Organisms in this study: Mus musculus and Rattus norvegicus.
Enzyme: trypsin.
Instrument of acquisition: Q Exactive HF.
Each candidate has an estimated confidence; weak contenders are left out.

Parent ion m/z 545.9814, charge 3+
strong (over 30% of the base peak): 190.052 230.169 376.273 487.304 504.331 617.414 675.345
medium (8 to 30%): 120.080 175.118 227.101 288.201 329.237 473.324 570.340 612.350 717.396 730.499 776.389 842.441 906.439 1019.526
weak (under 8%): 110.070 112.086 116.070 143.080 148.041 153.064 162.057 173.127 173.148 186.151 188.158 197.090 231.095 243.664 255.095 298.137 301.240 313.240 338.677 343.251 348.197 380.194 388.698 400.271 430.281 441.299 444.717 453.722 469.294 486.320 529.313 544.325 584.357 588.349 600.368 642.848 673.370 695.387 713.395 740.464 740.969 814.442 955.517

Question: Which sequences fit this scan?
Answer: (+42.01)-M(+15.99)EK(+229.16)TELIQK(+229.16), very high

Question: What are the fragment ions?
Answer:
ion	m/z
a1	162.057
b1	190.052
cleaved tag	230.169
internal TE	231.095
b2-CH4SO	255.095
b3²⁺	338.677
y1	376.273
b4-H2O²⁺	380.194
b5-H2O²⁺	444.717
b5²⁺	453.722
y2-H2O	486.320
y2-NH3	487.304
y2	504.331
internal EK(+229.16)T-H2O	570.340
internal EK(+229.16)T	588.349
b3-CH4SO	612.350
y3	617.414
b4-CH4SO	713.395
internal EK(+229.16)TE	717.396
y4	730.499
b5-CH4SO	842.441
b5	906.439
b6	1019.526

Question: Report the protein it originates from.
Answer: 14-3-3 protein theta (Ywhaq, P68254, Mus musculus), residues 1 to 9; the same sequence is also encoded elsewhere (other genes: 1).

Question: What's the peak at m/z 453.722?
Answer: m/z 453.722 is assigned as b5²⁺, that is, the first 5 residues (MEKTE), charge 2+.